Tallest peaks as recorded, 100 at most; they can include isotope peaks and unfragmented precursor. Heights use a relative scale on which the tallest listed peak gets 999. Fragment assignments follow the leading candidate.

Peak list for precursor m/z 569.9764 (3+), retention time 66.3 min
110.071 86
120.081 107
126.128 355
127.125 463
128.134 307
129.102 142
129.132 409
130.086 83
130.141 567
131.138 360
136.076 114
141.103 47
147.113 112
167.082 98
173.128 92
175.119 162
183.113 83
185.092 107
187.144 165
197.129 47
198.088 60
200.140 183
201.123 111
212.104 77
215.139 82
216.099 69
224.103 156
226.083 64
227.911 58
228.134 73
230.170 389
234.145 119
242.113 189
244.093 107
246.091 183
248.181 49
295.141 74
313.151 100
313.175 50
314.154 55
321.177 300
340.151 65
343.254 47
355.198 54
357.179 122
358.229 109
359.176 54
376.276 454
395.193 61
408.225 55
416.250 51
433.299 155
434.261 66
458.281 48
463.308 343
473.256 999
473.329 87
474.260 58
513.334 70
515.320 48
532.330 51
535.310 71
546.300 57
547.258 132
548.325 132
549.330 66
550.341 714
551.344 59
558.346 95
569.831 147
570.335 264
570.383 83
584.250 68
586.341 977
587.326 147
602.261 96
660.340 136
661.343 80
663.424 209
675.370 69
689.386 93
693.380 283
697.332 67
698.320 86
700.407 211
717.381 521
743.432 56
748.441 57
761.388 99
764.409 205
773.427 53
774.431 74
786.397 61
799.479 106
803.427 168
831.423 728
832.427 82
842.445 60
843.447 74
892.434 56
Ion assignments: 376.276: y1, 463.308: y2, 550.341: y3, 663.424: y4, 244.093: b2, 357.179: b3, 602.261: b5, 532.330: y3-H2O, 226.083: b2-H2O, 340.151: b3-NH3, 584.250: b5-H2O, 697.332: b6-H2O, 698.320: b6-NH3, 216.099: a2, 230.170: intact tag, 126.128: reporter ion, 127.125: reporter ion, 128.134: reporter ion, 129.132: reporter ion, 130.141: reporter ion, 131.138: reporter ion, 551.344: y3 M+1
Likeliest peptide: QDLMNIAGTTLSSK[TMT6plex], 99%
Modified residues: a TMT 6/10/11-plex tag on K14
Molecular formula: C69[13C]4H127N18[15N]O25S
Calculated monoisotopic mass: 1706.9076 Da
Precursor mass error: -0.1 ppm
Explained intensity: 33%
Backbone bonds with an ion: 7 of 13
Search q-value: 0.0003
Protein: T-complex protein 1 subunit beta (CCT2, P78371)
Location: 157-170
Protein's organism: Homo sapiens
Measured neutral mass: 1706.907 Da
Residues whose order the peaks leave open: Q1-D2, M4-N5, I6-T10

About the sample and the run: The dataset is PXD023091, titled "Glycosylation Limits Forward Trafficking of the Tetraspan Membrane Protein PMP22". organism=Homo sapiens. Conditions of this sample: strain: HEK293; material: cell lysate; treatment: anti-myc co-immunoprecipitation (PMP22 bait); extract: anti-myc immunoprecipitate; method: TMT 6-plex, MudPIT LC-MS/MS. The peptides result from digestion with trypsin. Peptide fragmentation: HCD.